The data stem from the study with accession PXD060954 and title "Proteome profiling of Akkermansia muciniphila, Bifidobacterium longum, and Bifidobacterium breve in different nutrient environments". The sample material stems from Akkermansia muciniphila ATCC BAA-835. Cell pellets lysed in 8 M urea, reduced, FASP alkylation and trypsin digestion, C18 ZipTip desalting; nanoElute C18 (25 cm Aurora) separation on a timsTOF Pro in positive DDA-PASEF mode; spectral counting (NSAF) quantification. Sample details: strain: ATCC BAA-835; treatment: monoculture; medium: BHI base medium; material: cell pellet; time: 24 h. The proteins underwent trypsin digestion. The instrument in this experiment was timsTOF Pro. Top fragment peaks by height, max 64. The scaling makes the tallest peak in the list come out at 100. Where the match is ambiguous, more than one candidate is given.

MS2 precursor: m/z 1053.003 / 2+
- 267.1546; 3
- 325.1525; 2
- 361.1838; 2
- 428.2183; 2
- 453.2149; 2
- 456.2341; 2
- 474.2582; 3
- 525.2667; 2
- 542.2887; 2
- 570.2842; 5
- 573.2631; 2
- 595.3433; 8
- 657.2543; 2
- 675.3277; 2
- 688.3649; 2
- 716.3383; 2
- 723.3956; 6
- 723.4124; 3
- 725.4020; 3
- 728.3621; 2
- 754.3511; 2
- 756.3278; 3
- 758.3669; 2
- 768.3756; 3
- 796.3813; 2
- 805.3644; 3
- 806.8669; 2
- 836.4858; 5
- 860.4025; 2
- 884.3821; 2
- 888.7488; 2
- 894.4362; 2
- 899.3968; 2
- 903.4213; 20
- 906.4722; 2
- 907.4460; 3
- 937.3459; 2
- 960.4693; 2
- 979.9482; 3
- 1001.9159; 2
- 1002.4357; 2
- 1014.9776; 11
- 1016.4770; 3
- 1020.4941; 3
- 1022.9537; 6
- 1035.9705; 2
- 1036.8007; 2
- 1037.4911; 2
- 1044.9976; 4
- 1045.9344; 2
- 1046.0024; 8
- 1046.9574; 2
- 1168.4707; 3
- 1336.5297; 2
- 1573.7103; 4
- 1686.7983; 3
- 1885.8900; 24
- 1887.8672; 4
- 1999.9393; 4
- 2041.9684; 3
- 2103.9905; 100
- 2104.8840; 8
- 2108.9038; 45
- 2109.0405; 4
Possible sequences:
  ADIPVVQITTGTM[+15.9949]C[+47.9847]HLDAR [35%]
Observed mass: 2103.991 Da
Fragment assignments:
- 267.1546; 3 "?"
- 325.1525; 2 "?"
- 361.1838; 2 "y3"
- 428.2183; 2 "?"
- 453.2149; 2 "?"
- 456.2341; 2 "?"
- 474.2582; 3 "y4"
- 525.2667; 2 "?"
- 542.2887; 2 "?"
- 570.2842; 5 "?"
- 573.2631; 2 "?"
- 595.3433; 8 "b6"
- 657.2543; 2 "?"
- 675.3277; 2 "?"
- 688.3649; 2 "?"
- 716.3383; 2 "?"
- 723.3956; 6 "b7"
- 723.4124; 3 "?"
- 725.4020; 3 "?"
- 728.3621; 2 "?"
- 754.3511; 2 "?"
- 756.3278; 3 "?"
- 758.3669; 2 "?"
- 768.3756; 3 "?"
- 796.3813; 2 "?"
- 805.3644; 3 "y14++"
- 806.8669; 2 "?"
- 836.4858; 5 "b8"
- 860.4025; 2 "?"
- 884.3821; 2 "?"
- 888.7488; 2 "?"
- 894.4362; 2 "y16-H2O++"
- 899.3968; 2 "?"
- 903.4213; 20 "y16++"
- 906.4722; 2 "?"
- 907.4460; 3 "?"
- 937.3459; 2 "?"
- 960.4693; 2 "?"
- 979.9482; 3 "?"
- 1001.9159; 2 "?"
- 1002.4357; 2 "?"
- 1014.9776; 11 "?"
- 1016.4770; 3 "?"
- 1020.4941; 3 "?"
- 1022.9537; 6 "?"
- 1035.9705; 2 "?"
- 1036.8007; 2 "?"
- 1037.4911; 2 "?"
- 1044.9976; 4 "?"
- 1045.9344; 2 "?"
- 1046.0024; 8 "?"
- 1046.9574; 2 "?"
- 1168.4707; 3 "y10"
- 1336.5297; 2 "?"
- 1573.7103; 4 "?"
- 1686.7983; 3 "?"
- 1885.8900; 24 "?"
- 1887.8672; 4 "?"
- 1999.9393; 4 "?"
- 2041.9684; 3 "?"
- 2103.9905; 100 "?"
- 2104.8840; 8 "?"
- 2108.9038; 45 "?"
- 2109.0405; 4 "?"